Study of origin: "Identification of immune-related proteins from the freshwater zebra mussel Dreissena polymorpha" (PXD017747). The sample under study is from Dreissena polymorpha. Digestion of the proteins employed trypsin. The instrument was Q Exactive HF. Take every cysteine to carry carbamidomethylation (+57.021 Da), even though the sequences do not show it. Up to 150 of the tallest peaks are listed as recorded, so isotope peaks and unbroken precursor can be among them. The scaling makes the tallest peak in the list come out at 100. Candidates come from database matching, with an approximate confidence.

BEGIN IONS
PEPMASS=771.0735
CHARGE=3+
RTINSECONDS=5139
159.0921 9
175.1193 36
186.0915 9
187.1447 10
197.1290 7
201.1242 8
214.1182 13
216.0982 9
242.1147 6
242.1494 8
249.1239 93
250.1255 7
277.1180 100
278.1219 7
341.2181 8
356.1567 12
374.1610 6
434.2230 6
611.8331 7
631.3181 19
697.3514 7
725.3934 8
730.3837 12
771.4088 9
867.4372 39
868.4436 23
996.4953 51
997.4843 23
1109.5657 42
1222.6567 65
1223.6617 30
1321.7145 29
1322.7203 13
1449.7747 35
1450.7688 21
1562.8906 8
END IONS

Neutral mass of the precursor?
Result 2310.199 Da; calc: (m/z − 1.00728) × 3.

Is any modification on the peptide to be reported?
No, none.

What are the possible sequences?
1. FEVNTSAIQVLIEHVNNLDR (confidence 99%)

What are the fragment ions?
y1 +R 175.1193
y5 631.3181
y6 +V 730.3837
y7 +H 867.4372
y7++ 434.2230
y8 +E 996.4953
y9 +I 1109.5657
y10 +L 1222.6567
y10++ 611.8331
y11 +V 1321.7145
y12 +Q 1449.7747
y12++ 725.3934
y13 +I 1562.8906
b2 +FE 277.1180
a2 249.1239
internal VN 214.1182
internal NT 216.0982
internal IQ 242.1494
internal IQV 341.2181
a2 13C 250.1255
b2 13C 278.1219
y7 13C 868.4436
y10 13C 1223.6617
y11 13C 1322.7203
y12 13C 1450.7688

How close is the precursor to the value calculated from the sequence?
The error is +0.8 ppm relative to the theoretical m/z of 771.0729.

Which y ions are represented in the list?
y1, y5, y6, y7, y8, y9, y10, y11, y12 and y13.

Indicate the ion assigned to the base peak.
m/z 277.1180 is labelled b2, which refers to the first 2 residues (FE), charge 1+.

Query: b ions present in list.
b2.